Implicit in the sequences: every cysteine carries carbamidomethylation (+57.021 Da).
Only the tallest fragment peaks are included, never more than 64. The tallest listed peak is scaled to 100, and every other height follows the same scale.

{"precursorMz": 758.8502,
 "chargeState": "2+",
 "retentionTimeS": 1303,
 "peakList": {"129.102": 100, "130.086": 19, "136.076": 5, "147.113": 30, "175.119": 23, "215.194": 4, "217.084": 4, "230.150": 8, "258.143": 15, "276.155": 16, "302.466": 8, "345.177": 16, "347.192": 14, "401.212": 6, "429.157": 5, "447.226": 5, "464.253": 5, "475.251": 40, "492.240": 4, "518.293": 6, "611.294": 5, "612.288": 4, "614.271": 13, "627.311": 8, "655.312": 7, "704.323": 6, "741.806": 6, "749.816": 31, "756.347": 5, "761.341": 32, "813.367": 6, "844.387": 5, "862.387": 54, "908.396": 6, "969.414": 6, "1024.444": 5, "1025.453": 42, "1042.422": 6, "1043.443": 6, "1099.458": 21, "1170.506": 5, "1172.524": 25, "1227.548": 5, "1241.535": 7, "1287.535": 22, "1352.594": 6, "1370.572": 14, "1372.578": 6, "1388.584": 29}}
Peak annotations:
mz,ion
147.113,y1
276.155,y2
347.192,y3
475.251,y5
704.323,y8
761.341,y9
862.387,y10
1025.453,y11
1172.524,y12
1287.535,y13
1388.584,y14
230.150,b2
345.177,b3
492.240,b4
655.312,b5
756.347,b6
813.367,b7
1099.458,b11
1170.506,b12
1241.535,b13
1370.572,b14
129.102,y1-H2O
130.086,y1-NH3
258.143,y2-H2O
844.387,y10-H2O
1024.444,b10-H2O
1352.594,b14-H2O
627.311,a5
217.084,int(TD)
136.076,Imm-Y
Rank 1: KTDFYTGGGDGAAEK - confident, 99%
Theoretical neutral mass: 1515.6842 Da | Precursor mass error: +1.1 ppm | Share of listed intensity explained: 79% | Protein: Nuclear migration protein nudC (100114153, A0A7M7IMM4) | Species: Nasonia vitripennis | Order not shown by the fragments: G8-D10

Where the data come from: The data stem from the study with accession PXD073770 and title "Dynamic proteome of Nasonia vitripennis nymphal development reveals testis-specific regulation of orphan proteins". The sample comes from Nasonia vitripennis. Proteomic profiling of heads, legs and testes of Nasonia vitripennis males across four successive pupal stages (white, red-eyed white, bicolor, black nymph), with a focus on testis differentiation. Each tissue and stage was sampled as three independent pools of 64 wasps. Cleaved with trypsin. Instrument: Q Exactive HF.